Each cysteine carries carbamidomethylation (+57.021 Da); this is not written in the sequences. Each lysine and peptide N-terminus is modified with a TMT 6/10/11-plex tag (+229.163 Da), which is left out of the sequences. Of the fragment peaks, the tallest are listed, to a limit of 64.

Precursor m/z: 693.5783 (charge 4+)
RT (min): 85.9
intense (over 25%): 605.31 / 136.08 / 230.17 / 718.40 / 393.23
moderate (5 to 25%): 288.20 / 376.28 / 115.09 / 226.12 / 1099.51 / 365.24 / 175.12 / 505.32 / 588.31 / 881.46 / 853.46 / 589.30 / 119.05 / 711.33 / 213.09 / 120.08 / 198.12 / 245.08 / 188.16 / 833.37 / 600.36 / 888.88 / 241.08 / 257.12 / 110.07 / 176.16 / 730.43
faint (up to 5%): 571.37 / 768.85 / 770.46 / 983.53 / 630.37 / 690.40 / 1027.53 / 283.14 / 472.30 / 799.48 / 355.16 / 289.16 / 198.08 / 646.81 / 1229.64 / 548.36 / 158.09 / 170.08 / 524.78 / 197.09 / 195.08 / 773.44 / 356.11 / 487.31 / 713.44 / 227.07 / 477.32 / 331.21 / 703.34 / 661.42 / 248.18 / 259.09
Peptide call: YPDLYPQEDEDEEEEREK
Chance of being right: 0.99
Modified residues: only the fixed ones
Mass error: -0.8 ppm
Matched intensity: 69%
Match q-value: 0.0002
Organism: Homo sapiens
Precursor neutral mass: 2770.284 Da
Fragment annotation: 136.08 imm Y; 198.12 internal PQ-CO; 213.09 internal PD; 226.12 internal PQ; 227.07 internal ED-H2O; 230.17 tag ion; 241.08 internal EE-H2O; 245.08 internal ED; 259.09 internal EE; 331.21 y3++; 355.16 internal PQE; 365.24 a1; 376.28 y1; 393.23 b1; 487.31 y2-H2O; 505.32 y2; 524.78 y6++; 589.30 y7++; 605.31 b3; 646.81 y8++; 661.42 y3; 690.40 a4; 711.33 y9++; 718.40 b4; 768.85 y10++; 773.44 y4-NH3; 833.37 y11++; 853.46 a5; 881.46 b5; 888.88 y12-NH3++

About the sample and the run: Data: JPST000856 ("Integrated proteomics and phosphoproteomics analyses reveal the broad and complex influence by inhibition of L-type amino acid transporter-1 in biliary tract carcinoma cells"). The sample material stems from Homo sapiens. Proteins were proteolysed with trypsin. Run on Q Exactive.